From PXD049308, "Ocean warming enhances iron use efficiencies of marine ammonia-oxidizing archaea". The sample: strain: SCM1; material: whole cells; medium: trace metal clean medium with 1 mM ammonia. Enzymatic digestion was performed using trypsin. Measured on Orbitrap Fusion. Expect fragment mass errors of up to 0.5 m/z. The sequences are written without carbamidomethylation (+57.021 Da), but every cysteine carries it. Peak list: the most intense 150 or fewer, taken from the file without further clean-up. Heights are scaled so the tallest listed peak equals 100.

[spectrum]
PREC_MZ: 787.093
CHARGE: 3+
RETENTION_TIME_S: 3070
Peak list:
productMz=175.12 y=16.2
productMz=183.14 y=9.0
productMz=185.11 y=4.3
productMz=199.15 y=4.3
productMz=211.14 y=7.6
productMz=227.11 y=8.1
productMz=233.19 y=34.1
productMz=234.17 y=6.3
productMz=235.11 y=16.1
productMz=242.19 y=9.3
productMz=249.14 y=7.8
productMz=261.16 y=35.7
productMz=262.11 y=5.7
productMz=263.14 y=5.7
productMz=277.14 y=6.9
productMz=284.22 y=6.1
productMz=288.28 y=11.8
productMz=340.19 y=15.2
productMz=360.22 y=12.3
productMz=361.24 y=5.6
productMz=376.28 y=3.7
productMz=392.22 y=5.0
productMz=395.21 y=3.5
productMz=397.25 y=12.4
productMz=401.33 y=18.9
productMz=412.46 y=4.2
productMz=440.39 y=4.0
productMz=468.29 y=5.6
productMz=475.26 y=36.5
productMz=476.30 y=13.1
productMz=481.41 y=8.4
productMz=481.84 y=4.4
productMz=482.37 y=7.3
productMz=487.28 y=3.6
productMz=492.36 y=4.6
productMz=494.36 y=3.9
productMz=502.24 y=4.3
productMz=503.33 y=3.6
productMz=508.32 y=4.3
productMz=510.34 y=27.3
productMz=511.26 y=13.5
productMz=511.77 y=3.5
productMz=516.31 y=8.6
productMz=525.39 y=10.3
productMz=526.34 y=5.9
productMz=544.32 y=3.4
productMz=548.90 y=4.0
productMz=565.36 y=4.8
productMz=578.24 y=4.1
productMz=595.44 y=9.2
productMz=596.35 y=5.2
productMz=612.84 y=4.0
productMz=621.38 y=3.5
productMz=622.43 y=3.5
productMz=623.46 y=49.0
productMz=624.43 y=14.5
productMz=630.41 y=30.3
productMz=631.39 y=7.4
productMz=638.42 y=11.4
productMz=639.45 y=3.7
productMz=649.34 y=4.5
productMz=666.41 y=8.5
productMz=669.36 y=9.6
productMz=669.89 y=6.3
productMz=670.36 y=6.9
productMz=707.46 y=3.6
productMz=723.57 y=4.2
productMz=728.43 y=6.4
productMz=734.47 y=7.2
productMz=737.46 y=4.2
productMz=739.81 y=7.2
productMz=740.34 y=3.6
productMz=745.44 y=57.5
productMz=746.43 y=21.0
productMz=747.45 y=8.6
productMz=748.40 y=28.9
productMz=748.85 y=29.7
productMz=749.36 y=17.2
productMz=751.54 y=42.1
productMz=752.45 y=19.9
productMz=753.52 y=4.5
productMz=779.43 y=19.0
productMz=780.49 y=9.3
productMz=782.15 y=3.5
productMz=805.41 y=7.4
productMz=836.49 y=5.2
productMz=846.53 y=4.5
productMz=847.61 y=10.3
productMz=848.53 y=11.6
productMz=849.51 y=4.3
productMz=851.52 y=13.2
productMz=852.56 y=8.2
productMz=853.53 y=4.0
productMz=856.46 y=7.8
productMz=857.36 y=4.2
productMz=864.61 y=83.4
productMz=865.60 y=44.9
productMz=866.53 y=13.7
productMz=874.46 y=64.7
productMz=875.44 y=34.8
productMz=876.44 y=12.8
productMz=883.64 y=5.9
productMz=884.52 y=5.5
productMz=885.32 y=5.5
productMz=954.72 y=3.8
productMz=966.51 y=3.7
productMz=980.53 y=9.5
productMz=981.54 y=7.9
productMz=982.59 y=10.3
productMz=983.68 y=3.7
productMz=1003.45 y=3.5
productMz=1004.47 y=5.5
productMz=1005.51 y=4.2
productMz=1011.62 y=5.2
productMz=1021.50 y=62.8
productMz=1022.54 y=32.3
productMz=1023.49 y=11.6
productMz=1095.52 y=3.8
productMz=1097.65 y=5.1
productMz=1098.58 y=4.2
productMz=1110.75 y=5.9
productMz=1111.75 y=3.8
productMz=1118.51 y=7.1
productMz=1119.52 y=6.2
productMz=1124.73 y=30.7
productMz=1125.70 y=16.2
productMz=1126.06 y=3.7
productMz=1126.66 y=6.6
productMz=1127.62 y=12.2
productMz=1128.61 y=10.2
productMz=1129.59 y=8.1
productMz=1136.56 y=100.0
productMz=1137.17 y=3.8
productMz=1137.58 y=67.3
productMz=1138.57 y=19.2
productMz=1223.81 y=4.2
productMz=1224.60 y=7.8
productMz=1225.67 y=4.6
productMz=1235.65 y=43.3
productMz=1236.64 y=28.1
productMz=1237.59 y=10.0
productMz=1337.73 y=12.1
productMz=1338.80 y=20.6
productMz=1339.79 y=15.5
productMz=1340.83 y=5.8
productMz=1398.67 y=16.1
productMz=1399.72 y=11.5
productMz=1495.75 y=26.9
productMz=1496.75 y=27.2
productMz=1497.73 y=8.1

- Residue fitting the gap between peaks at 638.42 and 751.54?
  The gap amounts to 113.12; the matching residue is leucine or isoleucine (L/I) at residue mass 113.08.

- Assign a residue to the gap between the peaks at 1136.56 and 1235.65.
  The spacing of 99.09 matches valine (V), whose residue mass is 99.07.

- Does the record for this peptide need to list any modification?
  Modifications to report: none.

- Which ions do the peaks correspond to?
  175.12: y1, 288.28: y2, 401.33: y3, 516.31: y4, 630.41: y5, 745.44: y6, 874.46: y7, 1021.50: y8, 1136.56: y9, 1235.65: y10, 1398.67: y11, 1495.75: y12, 748.85: y12(2+), 242.19: b2, 468.29: b4, 638.42: b6, 751.54: b7, 864.61: b8, 481.41: b9(2+), 1124.73: b10, 1223.81: b11, 1338.80: b12, 669.89: b12(2+), 728.43: y6-17, 1004.47: y8-17, 1118.51: y9-18, 621.38: b6-17, 847.61: b8-17, 631.39: y5+i, 639.45: b6+i, 746.43: y6+i, 752.45: b7+i, 875.44: y7+i, 1005.51: y8-17+i, 1022.54: y8+i, 1125.70: b10+i, 1236.64: y10+i, 1339.79: b12+i, 1399.72: y11+i, 1496.75: y12+i

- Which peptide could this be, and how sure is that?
  LKPEIGLIPYVDFEDNDILR (very high, 99%)

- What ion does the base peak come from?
  Identity of m/z 1136.56: y9 - the last 9 residues (DFEDNDILR), charge 1+.

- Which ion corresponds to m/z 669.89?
  The signal at m/z 669.89 is annotated b12(2+): the first 12 residues (LKPEIGLIPYVD), charge 2+.

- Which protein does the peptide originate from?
  Uncharacterized protein (Nmar_0067, A9A558), residues 395 to 414.